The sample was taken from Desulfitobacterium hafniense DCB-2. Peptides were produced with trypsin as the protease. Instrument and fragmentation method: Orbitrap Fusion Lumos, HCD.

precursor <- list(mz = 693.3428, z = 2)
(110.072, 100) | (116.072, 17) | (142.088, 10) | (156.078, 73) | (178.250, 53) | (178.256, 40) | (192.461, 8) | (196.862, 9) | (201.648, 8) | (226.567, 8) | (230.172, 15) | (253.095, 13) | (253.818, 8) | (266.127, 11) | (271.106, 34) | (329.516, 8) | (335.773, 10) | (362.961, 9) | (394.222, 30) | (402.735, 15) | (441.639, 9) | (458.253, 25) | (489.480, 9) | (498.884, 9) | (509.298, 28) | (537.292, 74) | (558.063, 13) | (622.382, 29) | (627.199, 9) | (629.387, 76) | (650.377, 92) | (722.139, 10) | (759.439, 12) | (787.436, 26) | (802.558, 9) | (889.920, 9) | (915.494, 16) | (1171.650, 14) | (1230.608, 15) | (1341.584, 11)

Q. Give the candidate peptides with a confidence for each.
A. {"[+229.1629]-SGYLHQAEDH": "very high"}

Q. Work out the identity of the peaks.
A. 156.08 (y1) | 271.11 (y2) | 537.29 (b3) | 650.38 (b4) | 787.44 (b5) | 394.22 (b5 2+) | 915.49 (b6) | 458.25 (b6 2+) | 1230.61 (b9) | 253.10 (y2-H2O) | 509.30 (a3) | 622.38 (a4) | 759.44 (a5) | 266.13 (internal-HQ) | 110.07 (imm(H)) | 230.17 (cleaved tag)

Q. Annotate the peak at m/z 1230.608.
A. At m/z 1230.608 the ion is b9, which denotes the first 9 residues (SGYLHQAED), charge 1+.

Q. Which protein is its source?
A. Extracellular solute-binding protein family 5 (Dhaf_3016, B8FZX8), residues 493 to 502.

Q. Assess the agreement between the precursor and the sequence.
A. The m/z calculates to 693.3360, so the error is +9.8 ppm.

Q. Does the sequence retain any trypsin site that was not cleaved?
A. The peptide contains none.